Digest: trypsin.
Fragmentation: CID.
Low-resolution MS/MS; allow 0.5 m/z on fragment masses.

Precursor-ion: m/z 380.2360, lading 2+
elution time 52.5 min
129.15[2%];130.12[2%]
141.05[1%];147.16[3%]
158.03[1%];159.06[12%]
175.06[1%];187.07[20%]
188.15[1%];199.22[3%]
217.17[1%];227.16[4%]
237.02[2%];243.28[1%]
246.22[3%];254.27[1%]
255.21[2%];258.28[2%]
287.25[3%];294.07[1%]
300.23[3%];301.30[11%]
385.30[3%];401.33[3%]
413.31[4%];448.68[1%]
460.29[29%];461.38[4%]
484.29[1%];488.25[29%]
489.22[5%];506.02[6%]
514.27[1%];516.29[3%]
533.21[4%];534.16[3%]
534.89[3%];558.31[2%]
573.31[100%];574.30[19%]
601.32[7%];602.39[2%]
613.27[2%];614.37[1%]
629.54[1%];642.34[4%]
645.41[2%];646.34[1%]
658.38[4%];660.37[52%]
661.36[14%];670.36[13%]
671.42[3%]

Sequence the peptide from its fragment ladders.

At charge 2+, a precursor m/z of 380.2360 gives a neutral mass of 758.457 Da.

For the y series, read from the C-terminus and start from water plus a proton (19.018):
y1 147.16: +128.14 = K/Q
y ion 460.29: +313.13 = an unresolved gap
y ion 573.31: +113.02 = L/I
y ion 660.37: +87.06 = S
What remains between the final y ion and the whole peptide (MH+)? 99.09 = V

b series, read from the N-terminus, beginning at a proton (1.007):
b ion 187.07: +186.06 = a gap that may be W, or A + D, or E + G, or S + V (this step gives no order)
b ion 300.23: +113.16 = L/I
b ion 413.31: +113.08 = L/I
How far from the last b ion to MH+ minus water? 328.14 = an unresolved gap

Given the precursor mass, the b ion at 413.31 and the y ion at 147.16 break bonds that are 200.00 apart: a gap that may be A + E, or L/I + S, or T + V (this step gives no order)

So far the sequence reads VSLL<gap 200.00>(K/Q), with masses in place of the unread parts. Any L could be I.

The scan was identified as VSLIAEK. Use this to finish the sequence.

- AE: calculated 200.080, observed 200.00
The whole peptide comes to 758.454 Da, against 758.457 measured.

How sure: 0.99
Annotation: y1 at 147.16, a2 at 159.06, b2 at 187.07, y5++ at 287.25, b3 at 300.23, a4 at 385.30, b4 at 413.31, y4 at 460.29, y4 iso1 at 461.38, y5 at 573.31, y5 iso1 at 574.30, y6-H2O at 642.34, y6 at 660.37, y6 iso1 at 661.36